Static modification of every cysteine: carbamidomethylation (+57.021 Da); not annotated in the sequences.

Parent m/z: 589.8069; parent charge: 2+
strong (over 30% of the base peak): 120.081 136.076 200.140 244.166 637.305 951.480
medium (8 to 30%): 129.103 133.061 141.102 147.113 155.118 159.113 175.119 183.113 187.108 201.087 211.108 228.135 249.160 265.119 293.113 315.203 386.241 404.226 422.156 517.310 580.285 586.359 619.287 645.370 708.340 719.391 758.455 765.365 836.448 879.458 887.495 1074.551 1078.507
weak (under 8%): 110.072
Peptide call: NLDSYSIAAPK, 99%
Matched intensity: 44%; Backbone bonds with an ion: 7 of 10; Protein match: Uncharacterized protein (Tb07.10C21.500, Q582G8); Protein positions: 160-170; Organism: Trypanosoma brucei; Precursor neutral mass: 1177.599 Da; Order taken from the database: N1-L2, S4-Y5, S6-I7
Ion assignments:
147.113,y1 +K
244.166,y2 +P
315.203,y3 +A
386.241,y4 +A
586.359,y6 +SI
836.448,y8 +SY
951.480,y9 +D
228.135,b2 +NL
129.103,y1-H2O
211.108,b2-NH3
200.140,a2
136.076,immonium Y

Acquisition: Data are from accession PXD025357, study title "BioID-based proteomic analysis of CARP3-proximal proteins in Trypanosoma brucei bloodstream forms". The sample comes from Trypanosoma brucei. Sample details: material: cells; time: bloodstream form. Enzyme used for proteolysis: trypsin. Run on Q Exactive. The peak lists were processed by MaxQuant, which moves fragments of known charge to their 1+ m/z.